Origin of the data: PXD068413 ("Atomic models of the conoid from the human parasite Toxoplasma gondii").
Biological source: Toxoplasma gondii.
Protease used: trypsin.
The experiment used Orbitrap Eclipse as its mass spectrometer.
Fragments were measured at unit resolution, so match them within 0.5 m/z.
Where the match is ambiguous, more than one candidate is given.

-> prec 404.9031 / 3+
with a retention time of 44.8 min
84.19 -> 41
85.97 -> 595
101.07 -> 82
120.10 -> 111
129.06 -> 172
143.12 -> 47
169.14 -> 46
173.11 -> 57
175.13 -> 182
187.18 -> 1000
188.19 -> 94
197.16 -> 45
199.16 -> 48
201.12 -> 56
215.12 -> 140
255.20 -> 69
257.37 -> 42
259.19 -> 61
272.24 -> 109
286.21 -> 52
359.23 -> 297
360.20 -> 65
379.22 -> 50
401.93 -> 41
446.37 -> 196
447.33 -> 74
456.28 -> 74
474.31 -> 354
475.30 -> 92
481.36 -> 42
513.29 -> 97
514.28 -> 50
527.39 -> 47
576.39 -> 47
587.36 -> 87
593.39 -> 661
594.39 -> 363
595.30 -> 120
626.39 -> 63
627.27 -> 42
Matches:
1) VKGIDLLDSPR 99%
Molecular formula: C53H93N15O17
Error: +0.1 ppm
Matched intensity: 35%
Cleavages seen: 7 of 10
Source protein: Uncharacterized protein (TGME49_295420, A0A125YIK6)
Position in protein: 722-732
Species: Toxoplasma gondii
Order not shown by the fragments: V1-G3, I4-D5
Identified fragments: 175.13 = y1 +R | 272.24 = y2 +P | 359.23 = y3 +S | 474.31 = y4 +D | 587.36 = y5 +L | 143.12 = b3^2+ +VKG | 513.29 = b5 +ID | 626.39 = b6 +L | 255.20 = y2-NH3 | 85.97 = Imm-L/I | 360.20 = y3 iso1 | 475.30 = y4 iso1